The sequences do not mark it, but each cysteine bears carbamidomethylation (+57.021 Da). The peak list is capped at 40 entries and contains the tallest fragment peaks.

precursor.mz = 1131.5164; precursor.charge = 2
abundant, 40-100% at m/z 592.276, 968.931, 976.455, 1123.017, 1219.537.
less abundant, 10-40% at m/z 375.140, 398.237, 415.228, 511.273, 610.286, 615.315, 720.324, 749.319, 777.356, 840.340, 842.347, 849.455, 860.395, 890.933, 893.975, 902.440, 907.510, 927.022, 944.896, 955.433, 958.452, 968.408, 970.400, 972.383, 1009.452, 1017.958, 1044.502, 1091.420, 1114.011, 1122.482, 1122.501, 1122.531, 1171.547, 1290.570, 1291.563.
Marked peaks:
y5: 592.276
b6: 615.315
y6: 720.324
y7: 777.356
b8-NH3: 842.347
b9-NH3: 955.433
y10-H2O: 958.452
y19^2: 968.408
y10: 976.455
y20-NH3^2: 1009.452
y20^2: 1017.958
p-H2O^2: 1122.501
p-NH3^2: 1123.017
b11: 1171.547
y12: 1219.537
y13: 1290.570
y13 iso1: 1291.563
Proposed peptide: NIVSNSDELAQDGAAGQDMAQK
Probability: 90%
Modified residues: none
Molecular formula: C90H148N28O38S
Monoisotopic mass: 2261.0230 Da
Precursor error: -2.1 ppm
Bond coverage: 10 of 21
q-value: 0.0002
Protein match: Methyl-accepting chemotaxis protein (NEF87_001963, A0ABY6HQQ4)
Location: 576-597
Protein's organism: Candidatus Lokiarchaeum
Precursor neutral mass: 2261.018 Da
Residues the ladder does not order: N1-I2, S4-S6, D7-L9, G13-A15, D18-K22

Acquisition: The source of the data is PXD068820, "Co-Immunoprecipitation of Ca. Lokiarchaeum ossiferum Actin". The sample comes from Candidatus Lokiarchaeum ossiferum. Sample details: material: formaldehyde-crosslinked cell lysate; treatment: anti-Lokiactin antibody pull-down; extract: immunoprecipitation, on-bead digest. Protease used: trypsin. Instrument for these spectra: timsTOF HT.